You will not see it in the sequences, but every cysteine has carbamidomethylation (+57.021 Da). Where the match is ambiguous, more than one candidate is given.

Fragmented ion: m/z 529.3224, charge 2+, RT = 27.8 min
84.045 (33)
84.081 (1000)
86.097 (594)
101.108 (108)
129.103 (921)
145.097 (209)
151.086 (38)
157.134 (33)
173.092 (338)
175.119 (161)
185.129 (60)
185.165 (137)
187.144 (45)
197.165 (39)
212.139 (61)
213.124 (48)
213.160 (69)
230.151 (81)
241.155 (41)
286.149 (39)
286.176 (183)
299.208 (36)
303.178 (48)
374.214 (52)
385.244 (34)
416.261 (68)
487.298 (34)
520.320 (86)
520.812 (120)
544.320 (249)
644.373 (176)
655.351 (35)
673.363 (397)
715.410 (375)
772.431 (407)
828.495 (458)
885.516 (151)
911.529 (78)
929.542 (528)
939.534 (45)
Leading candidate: KTIADIIQR
Posterior probability: 0.99
PTMs: none
Theoretical neutral mass: 1056.6291 Da
Precursor mass error: +1.0 ppm
Bonds covered: 7 of 8
Protein: Phospho-2-dehydro-3-deoxyheptonate aldolase (GPY51_15395, A0A6L9JTS9)
Organism: Photorhabdus laumondii
Observed mass: 1056.630 Da
Peaks accounted for:
- imm. Q-NH3, 84.045
- imm. K-NH3, 84.081
- imm. L/I, 86.097
- a1, 101.108
- y1, 175.119
- b2-H2O, 212.139
- b2-NH3, 213.124
- b2, 230.151
- y2-NH3, 286.149
- y2, 303.178
- y3, 416.261
- prec-H2O(2+), 520.320
- prec-NH3(2+), 520.812
- y5, 644.373
- y6, 715.410
- y7, 828.495
- y8-H2O, 911.529
- y8, 929.542
Another precursor seems to contribute: TAIVEGLAQR (2+, m/z 529.30): b2 173.092, b3 286.176, y3 374.214, b4 385.244, y4 487.298, y5 544.320, y6 673.363, y7 772.431, y8 885.516

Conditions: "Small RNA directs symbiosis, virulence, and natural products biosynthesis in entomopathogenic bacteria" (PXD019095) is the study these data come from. This one is from Photorhabdus laumondii. The digestion used trypsin. The spectra were recorded on Q Exactive.